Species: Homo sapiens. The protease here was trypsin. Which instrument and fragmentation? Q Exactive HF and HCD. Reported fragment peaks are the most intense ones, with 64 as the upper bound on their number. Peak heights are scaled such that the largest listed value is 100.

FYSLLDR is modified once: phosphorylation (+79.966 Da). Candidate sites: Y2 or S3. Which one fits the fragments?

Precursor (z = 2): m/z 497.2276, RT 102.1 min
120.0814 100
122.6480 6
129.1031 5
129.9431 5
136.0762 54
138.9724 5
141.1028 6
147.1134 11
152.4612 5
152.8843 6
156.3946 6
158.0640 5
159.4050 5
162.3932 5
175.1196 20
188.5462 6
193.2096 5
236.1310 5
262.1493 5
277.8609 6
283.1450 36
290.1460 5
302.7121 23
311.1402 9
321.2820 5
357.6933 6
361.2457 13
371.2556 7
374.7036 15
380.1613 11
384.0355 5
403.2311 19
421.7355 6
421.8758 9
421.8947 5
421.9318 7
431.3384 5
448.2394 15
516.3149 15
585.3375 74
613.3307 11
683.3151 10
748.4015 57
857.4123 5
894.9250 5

b2 at 311.1402 and y5 at 683.3151 can be explained by S3 but not by Y2. S3 carries the modification: FYS(ph)LLDR.

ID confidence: 0.99
Interpreted peaks: y1 175.1196 | y2 290.1460 | y3 403.2311 | y4 516.3149 | y5 683.3151 | b2 311.1402 | y5-H3PO4 585.3375 | y6-H3PO4 748.4015 | y6-H3PO4^2+ 374.7036 | b3-H3PO4 380.1613 | a2 283.1450 | precursor-H3PO4^2+ 448.2394 | F immonium 120.0814 | Y immonium 136.0762